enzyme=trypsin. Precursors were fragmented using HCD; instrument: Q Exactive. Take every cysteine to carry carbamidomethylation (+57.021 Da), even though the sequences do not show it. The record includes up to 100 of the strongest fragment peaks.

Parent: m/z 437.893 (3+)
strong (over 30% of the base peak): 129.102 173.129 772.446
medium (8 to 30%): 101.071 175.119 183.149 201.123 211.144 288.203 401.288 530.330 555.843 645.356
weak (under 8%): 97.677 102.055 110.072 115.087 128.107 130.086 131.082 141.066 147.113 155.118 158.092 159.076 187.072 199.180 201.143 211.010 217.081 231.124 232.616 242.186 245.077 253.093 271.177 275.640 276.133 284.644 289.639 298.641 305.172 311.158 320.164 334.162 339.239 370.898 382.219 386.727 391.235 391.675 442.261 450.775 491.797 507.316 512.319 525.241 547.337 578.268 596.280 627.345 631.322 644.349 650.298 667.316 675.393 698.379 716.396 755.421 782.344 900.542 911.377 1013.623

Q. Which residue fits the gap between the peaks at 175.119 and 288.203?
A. Measured gap 113.084 versus residue mass 113.084: a match to leucine or isoleucine (L/I).

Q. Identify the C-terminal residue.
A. Residue: arginine (R).

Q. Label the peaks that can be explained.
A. y1 +R at 175.12 | y2 +L at 288.20 | y3 +L at 401.29 | y4 +E at 530.33 | y5 +D at 645.36 | y6 +A at 716.40 | b5 at 525.24 | b6 +A at 596.28 | b6++ at 298.64 | b7 +A at 667.32 | b7++ at 334.16 | b8 +D at 782.34 | b8++ at 391.68 | y1-NH3 at 158.09 | y2-NH3 at 271.18 | y4-H2O at 512.32 | y5-H2O at 627.35 | y6-H2O at 698.38 | b3-H2O at 305.17 | b6-H2O at 578.27 | b6-H2O++ at 289.64 | immonium E at 102.06 | immonium H at 110.07

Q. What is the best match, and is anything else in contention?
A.
  GKHDSAADELLR (confident, 99%)
Probable second peptide in the scan: TVPLKPQRPFK, charge 3, m/z 437.60; its peaks: y1 at 147.11 | b2 at 201.12 | y3 at 391.24 | y4 at 547.34 | y5 at 675.39 | y6 at 772.45 | y7 at 900.54 | y8 at 1013.62